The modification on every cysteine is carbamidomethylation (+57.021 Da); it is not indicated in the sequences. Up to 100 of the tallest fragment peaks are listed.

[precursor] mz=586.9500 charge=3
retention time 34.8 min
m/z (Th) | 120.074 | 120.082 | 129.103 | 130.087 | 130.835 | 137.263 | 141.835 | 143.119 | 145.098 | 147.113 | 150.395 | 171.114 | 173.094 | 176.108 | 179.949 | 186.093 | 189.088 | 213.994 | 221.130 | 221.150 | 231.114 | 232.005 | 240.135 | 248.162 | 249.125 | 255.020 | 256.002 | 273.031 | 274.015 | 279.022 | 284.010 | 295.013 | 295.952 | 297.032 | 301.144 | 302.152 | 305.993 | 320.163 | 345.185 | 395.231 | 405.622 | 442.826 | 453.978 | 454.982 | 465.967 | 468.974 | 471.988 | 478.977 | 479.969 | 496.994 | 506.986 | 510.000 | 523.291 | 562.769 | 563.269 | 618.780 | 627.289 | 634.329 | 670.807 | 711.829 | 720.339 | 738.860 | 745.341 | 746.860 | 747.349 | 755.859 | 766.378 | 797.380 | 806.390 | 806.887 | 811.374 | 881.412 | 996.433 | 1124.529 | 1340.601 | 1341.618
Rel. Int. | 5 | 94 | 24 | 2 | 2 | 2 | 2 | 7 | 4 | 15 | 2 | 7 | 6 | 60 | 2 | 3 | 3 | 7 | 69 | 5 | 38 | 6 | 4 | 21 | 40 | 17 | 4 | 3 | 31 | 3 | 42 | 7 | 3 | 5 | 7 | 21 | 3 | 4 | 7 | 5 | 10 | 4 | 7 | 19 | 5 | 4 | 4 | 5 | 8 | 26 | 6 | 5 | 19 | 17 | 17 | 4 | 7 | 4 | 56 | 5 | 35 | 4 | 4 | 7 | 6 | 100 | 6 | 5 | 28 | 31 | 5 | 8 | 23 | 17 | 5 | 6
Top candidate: FTAVSEKDDQDGAFTK 0.99
Mods: none; Molecular formula: C76H115N19O29; Calculated monoisotopic mass: 1757.8108 Da; Precursor mass error: +9.9 ppm; Matched intensity: 67%; Taxon: Homo sapiens; Neutral mass: 1757.828 Da; Order taken from the database: Q10-D11, G12-A13
Peak identities:
m/z 147.113: y1+
m/z 248.162: y2+
m/z 395.231: y3+
m/z 523.291: y5+
m/z 766.378: y7+
m/z 881.412: y8+
m/z 996.433: y9+
m/z 1124.529: y10+
m/z 562.769: y10++
m/z 627.289: y11++
m/z 1340.601: y12+
m/z 670.807: y12++
m/z 720.339: y13++
m/z 755.859: y14++
m/z 806.390: y15++
m/z 249.125: b2+
m/z 320.163: b3+
m/z 618.780: b11++
m/z 129.103: y1-H2O+
m/z 130.087: y1-NH3+
m/z 711.829: y13-NH3++
m/z 746.860: y14-H2O++
m/z 747.349: y14-NH3++
m/z 797.380: y15-H2O++
m/z 231.114: b2-H2O+
m/z 302.152: b3-H2O+
m/z 221.130: a2+
m/z 143.119: internal AV-CO
m/z 145.098: internal TA-CO
m/z 171.114: internal AV
m/z 173.094: internal TA
m/z 120.082: imm. F
m/z 563.269: y10++ isotope
m/z 806.887: y15++ isotope

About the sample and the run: This one is from Homo sapiens. Ion dissociation was performed by HCD.